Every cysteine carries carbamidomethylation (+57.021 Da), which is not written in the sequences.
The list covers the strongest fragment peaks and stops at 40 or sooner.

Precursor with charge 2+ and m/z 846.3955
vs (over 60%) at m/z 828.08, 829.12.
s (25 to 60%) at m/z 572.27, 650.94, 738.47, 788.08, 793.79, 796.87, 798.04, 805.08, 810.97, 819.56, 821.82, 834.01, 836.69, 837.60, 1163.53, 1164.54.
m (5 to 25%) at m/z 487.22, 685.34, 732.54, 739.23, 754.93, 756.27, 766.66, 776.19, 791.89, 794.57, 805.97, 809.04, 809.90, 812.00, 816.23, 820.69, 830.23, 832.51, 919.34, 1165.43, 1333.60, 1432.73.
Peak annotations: 572.27 -> y4 | 685.34 -> y5 +I | 1333.60 -> y11 | 1432.73 -> y12 +V | 766.66 -> y13^2 +V | 756.27 -> y6 or b7-NH3 | 919.34 -> y7 or b8-NH3 | 837.60 -> parent-H2O^2
Top hit: CVVDNQGYAIYFSR (confidence 99%)
Modified residues: only the fixed ones; Chemical formula: C75H110N20O23S; Precursor error: -0.5 ppm; Cleavages seen: 5 of 13; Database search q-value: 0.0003; Measured neutral mass: 1690.776 Da; Order not shown by the fragments: D4-A9, Y11-R14

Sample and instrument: For digestion, trypsin was used. The fragmentation method was CID. Low-resolution MS/MS; allow 0.5 m/z on fragment masses.